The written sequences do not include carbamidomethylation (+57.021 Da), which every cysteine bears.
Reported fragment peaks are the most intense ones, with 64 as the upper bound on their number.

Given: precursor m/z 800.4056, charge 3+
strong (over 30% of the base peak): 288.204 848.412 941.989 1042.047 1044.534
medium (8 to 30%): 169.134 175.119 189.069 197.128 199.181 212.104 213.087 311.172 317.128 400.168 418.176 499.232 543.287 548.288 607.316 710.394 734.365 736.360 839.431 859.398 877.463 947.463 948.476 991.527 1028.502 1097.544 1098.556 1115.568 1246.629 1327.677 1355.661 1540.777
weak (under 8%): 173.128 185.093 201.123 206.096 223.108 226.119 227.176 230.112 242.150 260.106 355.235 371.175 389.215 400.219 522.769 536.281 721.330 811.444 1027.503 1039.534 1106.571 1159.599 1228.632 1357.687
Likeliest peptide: GMQTVEGRPGASLAPVNWMEIR
Confidence: 99%
PTMs: none
Formula: C103H167N31O31S2
Intensity explained: 78%
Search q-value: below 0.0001
Species: Toxoplasma gondii
Neutral mass: 2398.195 Da
Peak labels: 169.134 internal PV-CO; 173.128 internal TV-CO; 175.119 y1+; 189.069 b2+; 197.128 internal PV; 201.123 internal TV; 212.104 internal QT-H2O; 226.119 internal PGA; 230.112 internal QT; 260.106 internal MQ; 288.204 y2+; 311.172 internal PVN; 317.128 b3+; 400.168 b4-H2O+; 400.219 y3-NH3+; 418.176 b4+; 499.232 b5-H2O+; 522.769 y8++; 548.288 y4+; 734.365 y5+; 848.412 y6+; 859.398 b8+; 877.463 y16++; 941.989 y17++; 947.463 y7+; 991.527 y18++; 1027.503 y8-NH3+; 1042.047 y19++; 1044.534 y8+; 1097.544 y9-H2O+; 1098.556 y9-NH3+; 1115.568 y9+; 1327.677 a14+; 1355.661 b14+; 1540.777 y14+

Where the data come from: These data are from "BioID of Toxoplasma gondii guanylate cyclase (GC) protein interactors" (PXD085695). Species: Toxoplasma gondii RH. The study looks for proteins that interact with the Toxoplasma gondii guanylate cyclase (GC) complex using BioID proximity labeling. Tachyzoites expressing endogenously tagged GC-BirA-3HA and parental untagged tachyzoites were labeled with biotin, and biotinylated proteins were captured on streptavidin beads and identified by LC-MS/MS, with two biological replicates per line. Recorded for this sample: strain: RH; material: tachyzoites (purified from human foreskin fibroblasts); treatment: biotin 160 µM; time: 18 h; medium: D10 medium on human foreskin fibroblasts; extract: streptavidin pull-down of biotinylated proteins, on-bead trypsin digest. The proteins were cleaved with trypsin. The mass spectrometer used for acquisition was Q Exactive.